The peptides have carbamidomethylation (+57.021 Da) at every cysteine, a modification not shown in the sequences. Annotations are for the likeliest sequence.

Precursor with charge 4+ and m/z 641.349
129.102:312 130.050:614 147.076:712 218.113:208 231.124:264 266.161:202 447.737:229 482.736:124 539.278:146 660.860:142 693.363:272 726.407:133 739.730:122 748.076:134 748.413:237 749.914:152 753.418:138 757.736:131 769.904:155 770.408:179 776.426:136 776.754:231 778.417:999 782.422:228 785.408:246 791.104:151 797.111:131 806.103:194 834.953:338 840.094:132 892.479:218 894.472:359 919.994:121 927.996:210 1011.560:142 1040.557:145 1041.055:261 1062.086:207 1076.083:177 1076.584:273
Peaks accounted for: y(1) = 147.076, y(2) = 218.113, y(13) 2+ = 693.363, y(14) 2+ = 749.914, y(15) 2+ = 778.417, y(16) 2+ = 834.953, y(17) 2+ = 892.479, y(18) 2+ = 927.996, b(2) = 266.161, b(8) = 894.472, b(8) 2+ = 447.737, b(21) 3+ = 753.418, b(22) 3+ = 782.422, b(23) 3+ = 806.103, y(1)-NH3 = 130.050, y(10)-NH3 = 1040.557, y(15)-NH3 2+ = 769.904, y(15)-NH3 2+ isotope = 770.408
Best match: KHTLVEADIGIQAERVRGVNASAQ - 90%
PTMs: none; Chemical formula: C108H184N36O36; Intensity explained: 58%; Backbone bonds with an ion: 10 of 23; Protein: Spectrin beta chain, non-erythrocytic 1 (SPTBN1, Q01082); Protein positions: 569-592; Taxon: Homo sapiens; Neutral mass: 2561.367 Da

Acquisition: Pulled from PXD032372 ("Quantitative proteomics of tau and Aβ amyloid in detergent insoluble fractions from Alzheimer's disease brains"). The sample comes from Homo sapiens. Proteins were proteolysed with Lys-N. Instrument: Orbitrap Eclipse, HCD.